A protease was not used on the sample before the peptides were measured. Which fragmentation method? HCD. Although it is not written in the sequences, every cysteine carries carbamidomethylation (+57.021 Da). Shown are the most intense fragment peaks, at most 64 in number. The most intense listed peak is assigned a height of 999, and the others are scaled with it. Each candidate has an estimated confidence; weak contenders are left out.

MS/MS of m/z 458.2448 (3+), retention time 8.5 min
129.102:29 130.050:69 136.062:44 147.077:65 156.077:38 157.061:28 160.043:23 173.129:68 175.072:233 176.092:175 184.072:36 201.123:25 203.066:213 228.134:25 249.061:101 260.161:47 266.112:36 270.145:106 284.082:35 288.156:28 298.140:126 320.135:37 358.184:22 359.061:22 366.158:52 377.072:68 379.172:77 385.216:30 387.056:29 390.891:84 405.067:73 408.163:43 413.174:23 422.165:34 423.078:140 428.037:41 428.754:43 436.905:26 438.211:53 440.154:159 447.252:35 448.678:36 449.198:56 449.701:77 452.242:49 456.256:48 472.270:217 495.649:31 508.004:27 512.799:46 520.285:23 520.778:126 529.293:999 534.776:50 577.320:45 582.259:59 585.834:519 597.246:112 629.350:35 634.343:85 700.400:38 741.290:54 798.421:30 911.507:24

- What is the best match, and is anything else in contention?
  DSINSRPSQKLQ (99%)

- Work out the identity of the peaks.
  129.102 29 unknown
130.050 69 y1-NH3
136.062 44 unknown
147.077 65 y1
156.077 38 unknown
157.061 28 unknown
160.043 23 unknown
173.129 68 int. SI-CO
175.072 233 a2
176.092 175 unknown
184.072 36 unknown
201.123 25 int. SI
203.066 213 b2
228.134 25 int. IN
249.061 101 unknown
260.161 47 y2
266.112 36 unknown
270.145 106 unknown
284.082 35 unknown
288.156 28 a3
298.140 126 b3-H2O
320.135 37 unknown
358.184 22 int. NSR
359.061 22 unknown
366.158 52 unknown
377.072 68 unknown
379.172 77 unknown
385.216 30 unknown
387.056 29 unknown
390.891 84 y10+++
405.067 73 unknown
408.163 43 unknown
413.174 23 unknown
422.165 34 unknown
423.078 140 unknown
428.037 41 unknown
428.754 43 y7++
436.905 26 unknown
438.211 53 unknown
440.154 159 unknown
447.252 35 unknown
448.678 36 unknown
449.198 56 unknown
449.701 77 unknown
452.242 49 prec-H2O+++
456.256 48 unknown
472.270 217 y8++
495.649 31 unknown
508.004 27 unknown
512.799 46 unknown
520.285 23 y9-H2O++
520.778 126 y9-NH3++
529.293 999 y9++
534.776 50 unknown
577.320 45 y10-NH3++
582.259 59 unknown
585.834 519 y10++
597.246 112 unknown
629.350 35 y11++
634.343 85 unknown
700.400 38 y6
741.290 54 unknown
798.421 30 unknown
911.507 24 unknown